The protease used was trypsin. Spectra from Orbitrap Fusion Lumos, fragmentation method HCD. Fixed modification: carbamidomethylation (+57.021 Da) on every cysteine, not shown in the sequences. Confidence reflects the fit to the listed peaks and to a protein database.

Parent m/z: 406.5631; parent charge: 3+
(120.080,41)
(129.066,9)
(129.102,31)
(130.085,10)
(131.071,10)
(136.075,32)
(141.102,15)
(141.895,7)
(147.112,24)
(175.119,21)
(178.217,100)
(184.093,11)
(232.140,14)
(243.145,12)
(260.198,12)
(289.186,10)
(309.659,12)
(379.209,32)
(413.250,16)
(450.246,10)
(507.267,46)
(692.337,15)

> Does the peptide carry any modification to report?
Affirmative: a diglycine remnant of ubiquitin on K2.

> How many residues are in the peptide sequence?
Residue count: 11.

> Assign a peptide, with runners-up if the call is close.
GK(gg)LLGQGAFGR
Confidence: firm

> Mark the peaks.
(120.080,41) [F immonium]
(129.066,9) [internal GA]
(129.102,31) [unknown]
(130.085,10) [unknown]
(131.071,10) [unknown]
(136.075,32) [unknown]
(141.102,15) [unknown]
(141.895,7) [unknown]
(147.112,24) [unknown]
(175.119,21) [y(1)]
(178.217,100) [unknown]
(184.093,11) [unknown]
(232.140,14) [y(2)]
(243.145,12) [unknown]
(260.198,12) [unknown]
(289.186,10) [unknown]
(309.659,12) [unknown]
(379.209,32) [y(3)]
(413.250,16) [b(3)]
(450.246,10) [y(4)]
(507.267,46) [y(5)]
(692.337,15) [unknown]

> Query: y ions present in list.
y1, y2, y3, y4 and y5.

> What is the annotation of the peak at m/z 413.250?
Assignment for m/z 413.250: b(3), i.e. the first 3 residues (GKL), charge 1+.

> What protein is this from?
Mitogen-activated protein kinase kinase kinase 2 (MAP3K2, Q9Y2U5), residues 359 to 369; it is shared, with other genes numbering 1.